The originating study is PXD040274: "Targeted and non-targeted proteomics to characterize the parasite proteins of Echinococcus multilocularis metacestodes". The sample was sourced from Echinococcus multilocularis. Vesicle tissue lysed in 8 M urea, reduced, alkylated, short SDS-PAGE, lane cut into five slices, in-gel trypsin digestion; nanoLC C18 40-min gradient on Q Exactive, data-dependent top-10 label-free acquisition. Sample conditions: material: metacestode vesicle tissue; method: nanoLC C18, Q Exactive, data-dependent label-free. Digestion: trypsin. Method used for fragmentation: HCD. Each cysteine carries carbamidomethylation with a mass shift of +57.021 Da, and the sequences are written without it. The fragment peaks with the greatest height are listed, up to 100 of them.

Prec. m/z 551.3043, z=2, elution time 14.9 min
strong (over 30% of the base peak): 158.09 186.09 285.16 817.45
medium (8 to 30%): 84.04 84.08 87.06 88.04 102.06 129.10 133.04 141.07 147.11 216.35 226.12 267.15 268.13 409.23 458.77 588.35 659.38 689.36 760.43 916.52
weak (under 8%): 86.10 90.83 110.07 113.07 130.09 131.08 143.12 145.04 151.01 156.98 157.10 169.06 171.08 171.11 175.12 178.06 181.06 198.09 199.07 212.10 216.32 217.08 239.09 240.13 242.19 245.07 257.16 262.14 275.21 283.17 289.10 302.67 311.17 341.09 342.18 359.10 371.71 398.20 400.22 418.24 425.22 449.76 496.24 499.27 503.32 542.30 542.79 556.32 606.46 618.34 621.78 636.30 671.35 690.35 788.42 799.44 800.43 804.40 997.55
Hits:
1. NAVGTAGIRDK: almost certain
Calculated monoisotopic mass: 1100.5938 Da | Explained intensity: 68% | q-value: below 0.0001 | From protein: Protein disulfide-isomerase (EmuJ_001022300, A0A068YGS7) | Organism: Echinococcus multilocularis | Precursor neutral mass: 1100.594 Da | Residues whose order the peaks leave open: N1-A2, G7-I8
Labelled peaks:
- y8+, 817.45
- b2+, 186.09
- a2+, 158.09
- b3+, 285.16
- y1-H2O+, 129.10
- y9+, 916.52
- y6+, 659.38
- y5+, 588.35
- y7+, 760.43
- immonium K-NH3, 84.08
- b3-NH3+, 268.13
- y9++, 458.77
- y1+, 147.11
- y8++, 409.23
- b3-H2O+, 267.15
- immonium D, 88.04
- a1+, 87.06
- y8-H2O+, 799.44
- y1-NH3+, 130.09
- immonium L/I, 86.10
- y9-H2O++, 449.76
- y3+, 418.24
- int AV-CO, 143.12
- y8-NH3+, 800.43
- b2-NH3+, 169.06
- int VG, 157.10
- precursor-H2O++, 542.30
- y7-H2O++, 371.71
- b4+, 342.18
- int AV, 171.11
- y2+, 262.14
- precursor-NH3++, 542.79
- a3+, 257.16